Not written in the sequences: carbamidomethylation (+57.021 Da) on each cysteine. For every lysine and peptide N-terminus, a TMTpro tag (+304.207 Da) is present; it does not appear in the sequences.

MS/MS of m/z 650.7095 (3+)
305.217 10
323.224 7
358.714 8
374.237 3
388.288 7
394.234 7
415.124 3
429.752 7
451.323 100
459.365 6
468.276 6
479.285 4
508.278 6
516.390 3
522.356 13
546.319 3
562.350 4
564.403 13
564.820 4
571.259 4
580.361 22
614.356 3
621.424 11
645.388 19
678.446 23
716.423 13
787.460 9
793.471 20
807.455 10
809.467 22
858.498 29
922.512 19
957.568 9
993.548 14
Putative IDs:
#1 SPGVAAAVAEDGGLK (0.99)
Modified residues: only the fixed ones
Formula: C73[13C]14H146N18[15N]4O27
Precursor error: -0.6 ppm
Backbone bonds with an ion: 12 of 14
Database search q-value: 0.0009
Precursor neutral mass: 1949.107 Da
Order not shown by the fragments: S1-G3
Peak labels: 451.323 is y1+ +K; 564.403 is y2+ +L; 621.424 is y3+ +G; 678.446 is y4+ +G; 793.471 is y5+ +D; 922.512 is y6+ +E; 993.548 is y7+ +A; 546.319 is b3+ +SPG; 645.388 is b4+ +V; 716.423 is b5+ +A; 787.460 is b6+ +A; 858.498 is b7+ +A; 957.568 is b8+ +V

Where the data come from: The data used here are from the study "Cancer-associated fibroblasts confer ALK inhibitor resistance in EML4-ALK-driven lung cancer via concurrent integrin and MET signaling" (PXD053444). The sample comes from Homo sapiens. The study asks how cancer-associated fibroblasts make EML4-ALK-driven non-small cell lung cancer cells resistant to ALK kinase inhibitors. Cell-type-specific labelling with amino acid precursors (CTAP) was combined with TMTpro 16-plex expression proteomics to compare cancer cells in monoculture and in coculture with fibroblasts, treated with vehicle (DMSO) or an ALK inhibitor, with 4 replicates each. All runs here are high-pH fractions of one multiplexed pool. The sample: run type: fraction series; extract: whole proteome (no phospho-enrichment); tmt channels: vehicle (DMSO) or ALK inhibitor (AL1), monoculture or coculture with fibroblasts, 4 replicates each; fraction: 12. Proteolytic enzyme: trypsin. These spectra were measured on Q Exactive.